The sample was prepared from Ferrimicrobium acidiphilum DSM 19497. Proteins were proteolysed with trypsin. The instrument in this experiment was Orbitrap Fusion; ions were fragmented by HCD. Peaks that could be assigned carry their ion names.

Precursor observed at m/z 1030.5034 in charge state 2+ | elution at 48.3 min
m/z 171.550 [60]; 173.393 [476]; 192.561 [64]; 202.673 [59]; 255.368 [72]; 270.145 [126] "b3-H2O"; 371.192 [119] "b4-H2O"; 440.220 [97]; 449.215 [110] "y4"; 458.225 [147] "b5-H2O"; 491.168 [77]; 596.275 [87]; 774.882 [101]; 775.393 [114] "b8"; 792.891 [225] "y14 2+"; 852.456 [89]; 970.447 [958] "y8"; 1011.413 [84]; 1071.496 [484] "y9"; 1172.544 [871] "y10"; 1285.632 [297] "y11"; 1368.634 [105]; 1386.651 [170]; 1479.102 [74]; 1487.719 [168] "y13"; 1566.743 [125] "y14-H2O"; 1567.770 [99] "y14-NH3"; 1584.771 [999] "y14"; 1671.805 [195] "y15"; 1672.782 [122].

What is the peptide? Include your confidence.
SSLTSPTTLTTPNYFAC[Carbamidomethyl]AK (high)

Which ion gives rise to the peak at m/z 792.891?
Peak at m/z 792.891, assigned y14 2+: the last 14 residues (PTTLTTPNYFACAK), charge 2+.

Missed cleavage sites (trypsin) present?
Missed sites: 0.

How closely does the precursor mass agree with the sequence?
Theory gives m/z 1030.5039; the error is then -0.5 ppm.